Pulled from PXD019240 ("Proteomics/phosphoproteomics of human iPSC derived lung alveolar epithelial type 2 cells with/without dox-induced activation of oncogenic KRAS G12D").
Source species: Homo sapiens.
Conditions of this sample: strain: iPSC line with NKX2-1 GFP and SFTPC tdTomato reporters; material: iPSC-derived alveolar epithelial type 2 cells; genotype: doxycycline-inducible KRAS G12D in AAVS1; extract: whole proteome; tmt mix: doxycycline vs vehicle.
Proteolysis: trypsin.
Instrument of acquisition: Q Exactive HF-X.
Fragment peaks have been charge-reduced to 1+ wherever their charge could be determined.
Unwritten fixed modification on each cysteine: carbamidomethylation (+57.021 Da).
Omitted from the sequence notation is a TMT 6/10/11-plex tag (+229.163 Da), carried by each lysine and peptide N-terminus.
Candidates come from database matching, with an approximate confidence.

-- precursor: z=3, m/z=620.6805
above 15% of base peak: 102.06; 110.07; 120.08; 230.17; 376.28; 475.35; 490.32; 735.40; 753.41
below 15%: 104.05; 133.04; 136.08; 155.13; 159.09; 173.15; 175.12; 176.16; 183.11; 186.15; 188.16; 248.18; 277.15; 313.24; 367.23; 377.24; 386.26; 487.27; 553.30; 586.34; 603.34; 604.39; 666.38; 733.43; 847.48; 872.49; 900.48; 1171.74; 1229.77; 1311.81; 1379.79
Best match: HGEISFLNEEVK, probability 0.99
Mods: only the fixed ones
Calculated monoisotopic mass: 1859.0195 Da
Share of listed intensity explained: 69%
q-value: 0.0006
Organism: Homo sapiens
Neutral mass: 1859.020 Da
Order not shown by the fragments: G2-E3
Assigned peaks:
y1 376.28
y2 475.35
y3 604.39
y4 733.43
y5 847.48
b1 367.23
b3 553.30
b3^2+ 277.15
b4 666.38
b5 753.41
b6 900.48
b5-H2O 735.40
a6 872.49
immonium E 102.06
immonium H 110.07
immonium F 120.08
cleaved tag 230.17